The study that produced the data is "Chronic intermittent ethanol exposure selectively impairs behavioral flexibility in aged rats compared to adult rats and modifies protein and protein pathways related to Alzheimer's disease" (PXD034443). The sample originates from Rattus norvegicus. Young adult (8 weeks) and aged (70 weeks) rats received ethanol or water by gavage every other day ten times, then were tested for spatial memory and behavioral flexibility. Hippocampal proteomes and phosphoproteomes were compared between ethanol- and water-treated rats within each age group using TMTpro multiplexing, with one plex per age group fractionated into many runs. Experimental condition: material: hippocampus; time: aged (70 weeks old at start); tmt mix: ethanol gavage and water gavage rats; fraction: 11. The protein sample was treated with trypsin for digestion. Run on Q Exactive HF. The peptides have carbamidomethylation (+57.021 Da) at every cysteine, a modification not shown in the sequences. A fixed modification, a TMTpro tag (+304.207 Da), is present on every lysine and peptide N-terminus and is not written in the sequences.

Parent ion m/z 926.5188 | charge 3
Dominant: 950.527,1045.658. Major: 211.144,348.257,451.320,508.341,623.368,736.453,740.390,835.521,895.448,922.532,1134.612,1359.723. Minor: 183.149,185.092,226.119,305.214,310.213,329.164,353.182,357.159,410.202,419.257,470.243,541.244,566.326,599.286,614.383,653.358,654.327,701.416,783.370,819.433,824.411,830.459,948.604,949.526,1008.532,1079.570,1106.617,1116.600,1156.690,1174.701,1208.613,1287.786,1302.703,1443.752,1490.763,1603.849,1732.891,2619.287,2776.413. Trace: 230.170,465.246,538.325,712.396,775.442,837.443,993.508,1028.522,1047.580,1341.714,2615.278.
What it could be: {"NFSSPLPSPAGMLEPLVLDGK": "almost certain"}
Share of listed intensity explained: 78%; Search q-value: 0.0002; Source protein: Mitogen-activated protein kinase kinase kinase kinase (Map4k2, A6HZG5); Location: 640-660; Observed mass: 2776.535 Da; Order taken from the database: P9-A10
Fragment ions: 183.149 -> internal PL-CO; 185.092 -> internal SP; 211.144 -> internal PL; 226.119 -> internal PAG; 305.214 -> cleaved tag; 310.213 -> internal PLV; 353.182 -> internal PSPA; 357.159 -> internal PAGM; 410.202 -> internal PSPAG; 419.257 -> b1; 451.320 -> y1; 470.243 -> internal PAGML; 508.341 -> y2; 538.325 -> internal PLVLD; 541.244 -> internal PSPAGM; 566.326 -> b2; 599.286 -> internal PAGMLE; 623.368 -> y3; 653.358 -> b3; 712.396 -> a4; 736.453 -> y4; 740.390 -> b4; 819.433 -> b5-H2O; 835.521 -> y5; 837.443 -> b5; 922.532 -> a6; 948.604 -> y6; 950.527 -> b6; 1045.658 -> y7; 1047.580 -> b7; 1106.617 -> y19 2+; 1116.600 -> b8-H2O; 1134.612 -> b8; 1156.690 -> y8-H2O; 1174.701 -> y8; 1287.786 -> y9; 1302.703 -> b10; 1341.714 -> b11-H2O; 1359.723 -> b11; 1490.763 -> b12; 1603.849 -> b13; 1732.891 -> b14